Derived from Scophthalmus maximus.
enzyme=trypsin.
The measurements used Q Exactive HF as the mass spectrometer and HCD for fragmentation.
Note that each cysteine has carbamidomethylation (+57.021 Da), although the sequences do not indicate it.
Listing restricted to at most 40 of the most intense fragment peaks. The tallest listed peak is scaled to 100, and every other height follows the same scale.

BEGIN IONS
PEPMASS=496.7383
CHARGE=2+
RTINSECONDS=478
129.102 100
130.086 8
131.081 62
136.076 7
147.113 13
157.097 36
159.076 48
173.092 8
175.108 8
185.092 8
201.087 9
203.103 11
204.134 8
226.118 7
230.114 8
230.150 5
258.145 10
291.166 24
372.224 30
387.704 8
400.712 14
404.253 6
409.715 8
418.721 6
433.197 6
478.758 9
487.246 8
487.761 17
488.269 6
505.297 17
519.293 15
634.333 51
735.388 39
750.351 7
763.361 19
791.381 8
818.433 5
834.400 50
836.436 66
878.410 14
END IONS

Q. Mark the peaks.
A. 147.113 y1, 372.224 y3, 519.293 y4, 763.361 y6, 834.400 y7, 159.076 b2, 230.114 b3, 129.102 y1-H2O, 130.086 y1-NH3, 258.145 y2-NH3, 131.081 a2

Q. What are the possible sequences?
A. SAAEDFPQK
Conf.: confident, 99%
Likely co-fragmented peptide: GVTTETISGK/2 at m/z 496.77, with 157.097 b2, 204.134 y2, 291.166 y3, 404.253 y4, 505.297 y5, 735.388 y7, 836.436 y8